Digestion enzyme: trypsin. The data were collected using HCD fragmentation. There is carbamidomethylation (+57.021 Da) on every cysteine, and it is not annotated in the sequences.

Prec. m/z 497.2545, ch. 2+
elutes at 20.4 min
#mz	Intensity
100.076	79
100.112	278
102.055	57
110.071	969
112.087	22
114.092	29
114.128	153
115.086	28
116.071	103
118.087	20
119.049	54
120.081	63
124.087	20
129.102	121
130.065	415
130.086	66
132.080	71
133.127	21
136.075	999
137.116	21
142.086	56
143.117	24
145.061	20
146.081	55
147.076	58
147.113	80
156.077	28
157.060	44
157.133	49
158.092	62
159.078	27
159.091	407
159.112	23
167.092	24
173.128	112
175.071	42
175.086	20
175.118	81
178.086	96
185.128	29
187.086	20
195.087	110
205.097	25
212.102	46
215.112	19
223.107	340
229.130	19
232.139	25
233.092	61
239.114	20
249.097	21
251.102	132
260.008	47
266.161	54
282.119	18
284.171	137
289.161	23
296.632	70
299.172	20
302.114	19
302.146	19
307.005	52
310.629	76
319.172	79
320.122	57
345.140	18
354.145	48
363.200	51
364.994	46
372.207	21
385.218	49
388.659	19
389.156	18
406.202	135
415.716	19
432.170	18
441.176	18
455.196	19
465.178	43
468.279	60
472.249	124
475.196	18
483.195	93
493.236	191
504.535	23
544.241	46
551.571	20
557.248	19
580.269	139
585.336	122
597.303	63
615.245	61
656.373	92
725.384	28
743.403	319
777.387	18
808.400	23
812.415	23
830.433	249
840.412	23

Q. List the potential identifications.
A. YSSALSTHK (prob. 99%)

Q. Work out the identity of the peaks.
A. y1 +K at 147.113, y2 +H at 284.171, y3 +T at 385.218, y4 +S at 472.249, y5 +L at 585.336, y6 +A at 656.373, y7 +S at 743.403, y7++ at 372.207, y8 +S at 830.433, y8++ at 415.716, b2 +YS at 251.102, y1-H2O at 129.102, y1-NH3 at 130.086, y2-H2O at 266.161, y7-H2O at 725.384, y7-H2O++ at 363.200, y8-H2O at 812.415, b2-H2O at 233.092, b3-H2O at 320.122, a2 at 223.107, internal SS-CO at 147.076, internal SS-H2O at 157.060, internal AL-CO at 157.133, internal SA at 159.078, internal SS at 175.071, internal AL at 185.128, internal TH at 239.114, immonium H at 110.071, immonium Y at 136.075

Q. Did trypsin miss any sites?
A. No.

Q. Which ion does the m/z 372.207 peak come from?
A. Peak at m/z 372.207, assigned y7++: the last 7 residues (SALSTHK), charge 2+.